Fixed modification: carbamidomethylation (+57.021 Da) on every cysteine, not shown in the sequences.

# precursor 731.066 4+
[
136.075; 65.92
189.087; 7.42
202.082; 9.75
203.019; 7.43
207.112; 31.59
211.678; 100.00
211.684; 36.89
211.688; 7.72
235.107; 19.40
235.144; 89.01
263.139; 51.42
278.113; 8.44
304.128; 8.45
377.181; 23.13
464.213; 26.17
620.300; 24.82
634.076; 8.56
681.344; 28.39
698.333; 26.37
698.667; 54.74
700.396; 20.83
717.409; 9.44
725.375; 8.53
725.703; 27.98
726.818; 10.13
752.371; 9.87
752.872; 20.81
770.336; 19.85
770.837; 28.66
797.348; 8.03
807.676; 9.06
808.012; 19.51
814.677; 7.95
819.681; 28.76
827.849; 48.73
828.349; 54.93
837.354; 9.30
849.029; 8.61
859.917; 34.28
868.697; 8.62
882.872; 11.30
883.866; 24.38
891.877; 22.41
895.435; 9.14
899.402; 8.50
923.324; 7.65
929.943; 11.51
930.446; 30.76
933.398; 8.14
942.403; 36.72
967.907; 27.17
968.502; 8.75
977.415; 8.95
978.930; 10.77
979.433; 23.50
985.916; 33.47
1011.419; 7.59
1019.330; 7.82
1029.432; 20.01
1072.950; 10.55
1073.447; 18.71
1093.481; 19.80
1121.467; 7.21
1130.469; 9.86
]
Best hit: VYNSPTNSSSTQDSMEVGHSHHSMTSL isolated at M+1
Estimated probability: 60%
Close rivals: VYNSPTN[+0.9840]SSSTQDSMEVGHSHHSMTSL, probability 30%
Protein match: Dual specificity tyrosine-phosphorylation-regulated kinase 1A (DYRK1A, Q13627); Residues: 632-658; Precursor neutral mass: 2920.235 Da (M+1 peak)
What each peak is (first sequence): {"immonium Y": 136.075, "a(2)": 235.144, "b(2)": 263.139, "b(3)": 377.181, "b(4)": 464.213, "y(13)^2": 726.818, "y(14)^2": 770.336, "y(14)^2 iso1": 770.837, "y(23)^3": 819.681, "y(15)^2": 827.849, "y(15)^2 iso1": 828.349, "y(16)-H2O^2": 882.872, "y(16)^2": 891.877, "y(8)": 899.402, "b(9)-NH3": 933.398, "y(17)^2": 942.403, "y(18)^2": 985.916, "b(19)^2": 1011.419, "y(19)^2": 1029.432, "y(20)^2": 1072.950, "y(20)^2 iso1": 1073.447, "y(10)": 1093.481, "b(11)-NH3": 1121.467}

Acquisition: This one is from Homo sapiens. Experimental condition: strain: U2OS; material: cells; extract: SUMO-modified peptides enriched; method: Q Exactive HF, unfractionated; fraction: unfractionated. Fragment ions were generated by HCD.